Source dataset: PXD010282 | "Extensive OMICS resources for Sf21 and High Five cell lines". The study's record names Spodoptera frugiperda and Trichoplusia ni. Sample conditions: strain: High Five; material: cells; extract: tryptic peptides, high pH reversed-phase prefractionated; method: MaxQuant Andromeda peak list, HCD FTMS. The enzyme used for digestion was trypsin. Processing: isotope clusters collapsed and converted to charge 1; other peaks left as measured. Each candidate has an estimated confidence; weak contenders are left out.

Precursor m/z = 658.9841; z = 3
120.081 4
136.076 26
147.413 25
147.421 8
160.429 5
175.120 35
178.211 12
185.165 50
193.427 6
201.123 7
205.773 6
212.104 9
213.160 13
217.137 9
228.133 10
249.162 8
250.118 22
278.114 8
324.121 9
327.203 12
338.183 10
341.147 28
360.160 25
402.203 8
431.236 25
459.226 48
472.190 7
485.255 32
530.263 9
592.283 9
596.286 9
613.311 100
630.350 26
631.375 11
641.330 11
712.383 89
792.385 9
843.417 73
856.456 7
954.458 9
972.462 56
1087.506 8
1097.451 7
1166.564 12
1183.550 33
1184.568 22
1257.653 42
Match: VLNYSTNPNEMVQFYR [0.99]
Chemical formula: C88H131N23O27S; Calculated mass: 1973.9305 Da; Precursor mass error: -0.0 ppm; Share of listed intensity explained: 67%
Fragment ions:
120.081 4 Imm-F
136.076 26 Imm-Y
147.413 25 ?
147.421 8 ?
160.429 5 ?
175.120 35 y1
178.211 12 ?
185.165 50 a2
193.427 6 ?
201.123 7 ?
205.773 6 ?
212.104 9 internal-NP
213.160 13 b2
217.137 9 ?
228.133 10 internal-LN
249.162 8 ?
250.118 22 internal-NY-CO
278.114 8 internal-NY
324.121 9 ?
327.203 12 b3
338.183 10 y2
341.147 28 internal-PNE
360.160 25 internal-EMV
402.203 8 ?
431.236 25 ?
459.226 48 ?
472.190 7 internal-PNEM
485.255 32 y3
530.263 9 ?
592.283 9 y9++
596.286 9 y4-NH3
613.311 100 y4
630.350 26 ?
631.375 11 ?
641.330 11 ?
712.383 89 y5
792.385 9 b7
843.417 73 y6
856.456 7 ?
954.458 9 y7-H2O
972.462 56 y7
1087.506 8 ?
1097.451 7 ?
1166.564 12 ?
1183.550 33 y9
1184.568 22 ?
1257.653 42 ?